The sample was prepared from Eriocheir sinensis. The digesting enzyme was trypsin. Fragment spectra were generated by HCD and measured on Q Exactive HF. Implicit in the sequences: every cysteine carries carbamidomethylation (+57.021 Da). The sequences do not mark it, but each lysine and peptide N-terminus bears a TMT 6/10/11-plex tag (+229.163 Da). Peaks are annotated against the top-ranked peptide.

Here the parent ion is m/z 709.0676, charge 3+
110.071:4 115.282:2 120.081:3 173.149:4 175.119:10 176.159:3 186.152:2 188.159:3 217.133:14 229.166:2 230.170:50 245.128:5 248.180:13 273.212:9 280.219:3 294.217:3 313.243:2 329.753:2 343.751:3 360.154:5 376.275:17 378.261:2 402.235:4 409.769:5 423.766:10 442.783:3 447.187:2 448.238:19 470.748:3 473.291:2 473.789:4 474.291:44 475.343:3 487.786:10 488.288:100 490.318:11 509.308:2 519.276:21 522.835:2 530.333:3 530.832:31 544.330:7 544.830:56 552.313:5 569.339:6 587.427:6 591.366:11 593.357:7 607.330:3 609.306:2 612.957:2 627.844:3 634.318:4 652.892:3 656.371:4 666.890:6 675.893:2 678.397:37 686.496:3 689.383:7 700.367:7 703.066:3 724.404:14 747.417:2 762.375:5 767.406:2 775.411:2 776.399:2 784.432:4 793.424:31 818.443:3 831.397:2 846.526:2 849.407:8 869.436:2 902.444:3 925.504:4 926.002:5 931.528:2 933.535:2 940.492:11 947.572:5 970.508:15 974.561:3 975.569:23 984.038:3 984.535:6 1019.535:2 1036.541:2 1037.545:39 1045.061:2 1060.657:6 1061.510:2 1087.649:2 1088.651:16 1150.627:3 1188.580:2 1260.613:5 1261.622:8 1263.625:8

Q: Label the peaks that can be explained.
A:
y1 +K 376.275
y2 +N 490.318
y3 +T 591.366
y4 +S 678.397
y5 +N[Deamidated] 793.424
y6 +F 940.492
y6^2 470.748
y7 +P 1037.545
y7^2 519.276
y8 +I 1150.627
b1 +K 587.427
b1^2 294.217
b2 +V 686.496
b2^2 343.751
b3 +C 846.526
b3^2 423.766
b4 +E 975.569
b4^2 488.288
b5 +I 1088.651
b5^2 544.830
b6^2 +P 593.357
b7^2 +F 666.890
b8^2 +N[Deamidated] 724.404
b10^2 +ST 818.443
y2-NH3 473.291
y5-H2O 775.411
y5-NH3 776.399
y7-H2O 1019.535
a4 947.572
a5 1060.657
parent-H2O^3 703.066
internal-PF-CO 217.133
internal-PF 245.128
internal-PFN[Deamidated] 360.154
internal-PFN[Deamidated]S 447.187
immonium F 120.081
cleaved tag 230.170

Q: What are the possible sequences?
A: KVCEIPFN[Deamidated]STNK
ID confidence: confident, 99%

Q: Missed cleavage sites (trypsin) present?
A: The chain stayed uncut after K1, which makes 1.

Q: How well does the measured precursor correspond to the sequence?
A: The error is -2.3 ppm, given a calculated m/z of 709.0692.